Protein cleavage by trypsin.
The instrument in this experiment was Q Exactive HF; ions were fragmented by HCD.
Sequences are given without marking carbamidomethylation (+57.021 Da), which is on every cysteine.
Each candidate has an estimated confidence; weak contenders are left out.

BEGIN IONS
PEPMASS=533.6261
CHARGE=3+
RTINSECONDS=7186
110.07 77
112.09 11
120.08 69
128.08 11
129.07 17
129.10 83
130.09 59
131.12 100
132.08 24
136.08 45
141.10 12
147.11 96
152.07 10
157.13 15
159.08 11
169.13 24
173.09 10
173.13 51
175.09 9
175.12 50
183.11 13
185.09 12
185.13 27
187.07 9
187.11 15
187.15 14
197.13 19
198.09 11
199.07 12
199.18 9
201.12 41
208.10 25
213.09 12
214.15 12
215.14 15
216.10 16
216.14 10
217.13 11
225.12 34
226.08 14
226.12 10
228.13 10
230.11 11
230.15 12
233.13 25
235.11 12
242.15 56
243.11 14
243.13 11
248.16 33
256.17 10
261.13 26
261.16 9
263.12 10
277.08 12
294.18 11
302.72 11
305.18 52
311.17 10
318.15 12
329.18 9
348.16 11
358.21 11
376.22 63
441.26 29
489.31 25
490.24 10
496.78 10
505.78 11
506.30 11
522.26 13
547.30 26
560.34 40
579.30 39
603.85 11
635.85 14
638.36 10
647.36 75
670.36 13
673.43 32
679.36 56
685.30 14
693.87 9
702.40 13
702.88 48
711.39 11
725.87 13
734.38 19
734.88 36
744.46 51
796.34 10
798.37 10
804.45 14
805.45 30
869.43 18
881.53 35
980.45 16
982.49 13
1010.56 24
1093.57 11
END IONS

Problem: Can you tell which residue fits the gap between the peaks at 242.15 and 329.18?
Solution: Gap: 87.03 | Match: serine (S) | Residue mass: 87.03

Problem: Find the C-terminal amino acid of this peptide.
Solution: K (lysine).

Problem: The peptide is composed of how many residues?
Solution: 15 residues.

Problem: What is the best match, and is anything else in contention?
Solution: IQSLM(ox)EHALAIAGTK
Estimated confidence: 99%

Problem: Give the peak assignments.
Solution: 110.07 -> imm. H, 129.07 -> internal AG, 129.10 -> y1-H2O, 130.09 -> y1-NH3, 147.11 -> y1, 157.13 -> internal AL-CO, 159.08 -> internal GT, 173.13 -> internal SL-CO, 183.11 -> internal SL-H2O, 185.13 -> internal AL, 198.09 -> internal QS-H2O, 201.12 -> internal SL, 214.15 -> a2, 216.10 -> internal QS, 225.12 -> b2-NH3, 230.11 -> internal AGT, 230.15 -> y2-H2O, 233.13 -> internal LM(ox)-CO, 242.15 -> b2, 248.16 -> y2, 256.17 -> internal ALA, 261.13 -> internal LM(ox), 277.08 -> internal M(ox)E, 305.18 -> y3, 311.17 -> b3-H2O, 329.18 -> b3, 348.16 -> internal SLM(ox), 358.21 -> y4-H2O, 376.22 -> y4, 441.26 -> y9 2+, 489.31 -> y5, 496.78 -> y10-H2O 2+, 505.78 -> y10 2+, 547.30 -> y11-CH4SO 2+, 560.34 -> y6, 579.30 -> y11 2+, 603.85 -> y12-CH4SO 2+, 635.85 -> y12 2+, 647.36 -> y13-CH4SO 2+, 670.36 -> y13-H2O 2+, 673.43 -> y7, 679.36 -> y13 2+, 734.38 -> y14-H2O 2+, 734.88 -> y14-NH3 2+, 744.46 -> y8, 881.53 -> y9, 1010.56 -> y10

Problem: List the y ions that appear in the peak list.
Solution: y1, y2, y3, y4, y5, y6, y7, y8, y9, y10, y11, y12 and y13.

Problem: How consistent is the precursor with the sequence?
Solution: The expected m/z is 533.6239, making the error +4.2 ppm.

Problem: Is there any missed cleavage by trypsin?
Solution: No missed sites.